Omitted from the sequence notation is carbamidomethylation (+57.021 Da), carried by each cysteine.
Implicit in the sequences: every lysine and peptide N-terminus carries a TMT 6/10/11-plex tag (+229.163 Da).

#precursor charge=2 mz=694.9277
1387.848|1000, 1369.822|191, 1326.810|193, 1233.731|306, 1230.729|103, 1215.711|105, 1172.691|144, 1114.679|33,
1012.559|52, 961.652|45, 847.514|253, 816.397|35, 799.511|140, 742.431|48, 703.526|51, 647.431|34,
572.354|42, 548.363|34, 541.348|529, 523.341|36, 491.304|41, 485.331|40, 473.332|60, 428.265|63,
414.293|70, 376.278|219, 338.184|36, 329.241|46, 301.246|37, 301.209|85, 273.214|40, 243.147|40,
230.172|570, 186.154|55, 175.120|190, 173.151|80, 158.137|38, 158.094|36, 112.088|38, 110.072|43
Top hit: ALAQEVATK
Reliability: 0.85
Modifications: only the fixed ones; Formula: C56[13C]8H111N13[15N]2O18; Precursor mass error: -2.3 ppm; Share of listed intensity explained: 22%; Backbone bonds with an ion: 6 of 8; Protein match: Acetoacetyl-CoA reductase (phaB, P14697); Protein positions: 166-174; Organism: Cupriavidus necator
Peak labels:
230.17 cleaved tag
273.21 a1
301.21 b1
376.28 y1
414.29 b2
485.33 b3
548.36 y3
647.43 y4
742.43 b5

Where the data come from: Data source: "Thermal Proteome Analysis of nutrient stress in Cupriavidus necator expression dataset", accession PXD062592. The biological material was derived from Cupriavidus necator H16. Recorded for this sample: strain: H16; material: cells. Proteolysis: trypsin. The instrument was Q Exactive. Fragment peaks have been charge-reduced to 1+ wherever their charge could be determined.